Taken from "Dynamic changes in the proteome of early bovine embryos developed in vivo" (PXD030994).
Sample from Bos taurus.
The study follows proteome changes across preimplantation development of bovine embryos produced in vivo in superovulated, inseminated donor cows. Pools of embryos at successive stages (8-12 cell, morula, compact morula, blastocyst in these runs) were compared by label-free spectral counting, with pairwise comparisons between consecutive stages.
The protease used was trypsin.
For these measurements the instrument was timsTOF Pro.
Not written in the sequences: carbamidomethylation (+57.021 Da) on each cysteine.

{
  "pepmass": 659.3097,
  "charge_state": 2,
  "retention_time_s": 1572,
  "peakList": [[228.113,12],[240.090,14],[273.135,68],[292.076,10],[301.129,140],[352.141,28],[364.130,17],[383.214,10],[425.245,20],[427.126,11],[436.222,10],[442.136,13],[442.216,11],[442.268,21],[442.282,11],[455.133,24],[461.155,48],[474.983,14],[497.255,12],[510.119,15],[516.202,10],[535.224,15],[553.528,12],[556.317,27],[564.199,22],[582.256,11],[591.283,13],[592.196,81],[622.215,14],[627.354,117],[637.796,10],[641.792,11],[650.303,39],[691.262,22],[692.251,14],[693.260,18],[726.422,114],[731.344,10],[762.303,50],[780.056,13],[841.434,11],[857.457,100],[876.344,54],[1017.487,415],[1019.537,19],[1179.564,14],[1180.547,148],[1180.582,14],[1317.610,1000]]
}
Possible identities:
1. HYCMVANPVAR | 0.99
Mods: only the fixed ones
Molecular formula: C56H88N18O15S2
Theoretical neutral mass: 1316.6118 Da
Precursor mass error: -5.3 ppm
Intensity explained: 86%
Bond coverage: 7 of 10
Taxon: Bos taurus
Neutral mass: 1316.605 Da
Order not fixed by the main ion series: P8-R11
Peak annotations: 273.135 -> a2, 292.076 -> CM internal, 301.129 -> b2, 425.245 -> y4-NH3, 442.282 -> y4, 461.155 -> b3, 556.317 -> y5, 564.199 -> a4, 582.256 -> y10-NH3^2+, 592.196 -> b4, 627.354 -> y6, 650.303 -> prec-H2O^2+, 691.262 -> b5, 726.422 -> y7, 762.303 -> b6, 857.457 -> y8, 876.344 -> b7, 1017.487 -> y9, 1180.547 -> y10, 1317.610 -> prec